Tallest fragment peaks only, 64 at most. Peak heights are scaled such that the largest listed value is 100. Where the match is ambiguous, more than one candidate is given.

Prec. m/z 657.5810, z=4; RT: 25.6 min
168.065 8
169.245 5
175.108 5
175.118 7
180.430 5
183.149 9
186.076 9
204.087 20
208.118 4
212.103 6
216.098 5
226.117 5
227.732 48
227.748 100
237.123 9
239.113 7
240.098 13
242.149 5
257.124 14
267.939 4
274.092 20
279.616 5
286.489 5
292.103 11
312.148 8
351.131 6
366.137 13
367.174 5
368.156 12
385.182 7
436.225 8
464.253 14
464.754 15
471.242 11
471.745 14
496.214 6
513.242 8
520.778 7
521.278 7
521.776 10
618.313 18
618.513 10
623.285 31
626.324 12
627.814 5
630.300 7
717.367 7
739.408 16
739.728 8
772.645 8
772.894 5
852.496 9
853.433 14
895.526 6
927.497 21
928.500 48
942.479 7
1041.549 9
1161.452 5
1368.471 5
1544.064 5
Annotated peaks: 239.113 = b2-18; 240.098 = b2-17; 257.124 = b2; 312.148 = y5^2; 367.174 = b3-18; 368.156 = b3-17; 385.182 = b3; 496.214 = b4-17; 513.242 = b4; 623.285 = y5; 626.324 = b5; 739.408 = b6; 852.496 = b7
Proposed peptide: QQQQLLIQQQQQQQQQPQQNH, 90%
Formula: C108H175N39O38 | Explained intensity: 20% | Specificity: one end was not made by the enzyme

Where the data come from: Digest: trypsin. Acquired with HCD fragmentation.